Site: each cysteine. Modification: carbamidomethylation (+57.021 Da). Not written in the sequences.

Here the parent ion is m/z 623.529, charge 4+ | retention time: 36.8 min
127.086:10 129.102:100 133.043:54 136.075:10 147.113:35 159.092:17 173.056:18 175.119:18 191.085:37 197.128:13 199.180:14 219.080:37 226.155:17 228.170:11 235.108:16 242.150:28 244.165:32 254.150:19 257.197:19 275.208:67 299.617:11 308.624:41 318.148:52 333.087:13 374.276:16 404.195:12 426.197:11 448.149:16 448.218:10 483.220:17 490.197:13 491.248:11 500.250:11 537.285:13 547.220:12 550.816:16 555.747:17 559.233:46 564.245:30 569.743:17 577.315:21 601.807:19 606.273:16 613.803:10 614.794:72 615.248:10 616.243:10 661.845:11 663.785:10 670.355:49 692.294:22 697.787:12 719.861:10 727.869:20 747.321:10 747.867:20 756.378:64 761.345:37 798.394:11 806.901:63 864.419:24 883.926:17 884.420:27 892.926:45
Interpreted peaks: y1 at 147.11, y2 at 275.21, y3 at 374.28, y9^2+ at 577.32, y10^2+ at 670.36, y11^2+ at 727.87, y12^2+ at 756.38, y13^2+ at 806.90, y14^2+ at 864.42, y15^2+ at 892.93, b2 at 219.08, b3 at 318.15, b5 at 490.20, b6 at 547.22, y1-18 at 129.10, y2-18 at 257.20, y10-17^2+ at 661.85, y12-17^2+ at 747.87, y13-17^2+ at 798.39, y15-18^2+ at 883.93, y15-17^2+ at 884.42, b3-64 at 254.15, b5-64 at 426.20, b6-64 at 483.22, a2 at 191.09, int DG at 173.06, int VK at 228.17, int CGD at 333.09, imm. C(cam) at 133.04, imm. W at 159.09
Suggested sequence: M[Oxidation]AVDGGCGDTGDWEGRWNHVKK - confident
Modifications: oxidation on M1
Formula: C104H155N33O35S2
Theoretical neutral mass: 2490.0805 Da
Share of listed intensity explained: 59%
Source protein: NEDD8-activating enzyme E1 catalytic subunit (UBA3, Q8TBC4)
Observed mass: 2490.087 Da
Residues the ladder does not order: M1-A2, D4-G5, E14-H19

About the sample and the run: The sample was prepared from Homo sapiens. The sample: clinical group: histologically normal; time: fetal; material: ovary; extract: basic reversed-phase peptide fractionation; method: basic reversed-phase fractionation, LTQ Orbitrap Elite; fraction: 05. The peptides come from proteins digested with trypsin. Fragmented by HCD.